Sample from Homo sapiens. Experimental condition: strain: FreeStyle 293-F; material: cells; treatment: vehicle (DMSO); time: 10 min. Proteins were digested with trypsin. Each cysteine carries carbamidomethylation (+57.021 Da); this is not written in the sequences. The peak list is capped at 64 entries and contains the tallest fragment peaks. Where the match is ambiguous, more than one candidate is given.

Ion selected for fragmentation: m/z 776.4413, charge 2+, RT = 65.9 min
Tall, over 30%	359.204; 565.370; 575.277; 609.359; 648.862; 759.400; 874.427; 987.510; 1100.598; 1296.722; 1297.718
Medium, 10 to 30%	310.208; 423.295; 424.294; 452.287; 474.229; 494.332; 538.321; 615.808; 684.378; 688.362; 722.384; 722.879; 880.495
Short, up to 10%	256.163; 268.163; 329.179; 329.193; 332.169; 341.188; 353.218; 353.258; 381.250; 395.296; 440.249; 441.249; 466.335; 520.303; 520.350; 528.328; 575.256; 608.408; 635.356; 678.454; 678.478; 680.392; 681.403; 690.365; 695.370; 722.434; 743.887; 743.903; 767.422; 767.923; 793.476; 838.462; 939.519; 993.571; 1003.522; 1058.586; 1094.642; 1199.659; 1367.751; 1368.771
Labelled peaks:
256.163 b3
268.163 internal-APV
353.218 b4
359.204 y3
381.250 internal-IAPV
423.295 internal-PVLL
424.294 a5
452.287 b5
474.229 y4
538.321 internal-PVLLD
565.370 b6
575.277 y5
609.359 internal-PVLLDA
648.862 y12^2
678.454 b7
684.378 y13^2
688.362 y6
759.400 y7
767.923 prec-17^2
793.476 b8
874.427 y8
987.510 y9
1100.598 y10
1199.659 y11
1296.722 y12
1297.718 y12 13C
1367.751 y13
Top hit: AIAPVLLDALTDPSR [99%]
PTMs: none; Formula: C69H118N18O22; Precursor error: +0.8 ppm; Cleavages seen: 11 of 14; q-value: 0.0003; From protein: Stalled ribosome sensor GCN1 (GCN1, Q92616); Position in protein: 1576-1590; Taxon: Homo sapiens; Specificity: one end was not made by the enzyme; Order not fixed by the main ion series: A1-I2, P13-R15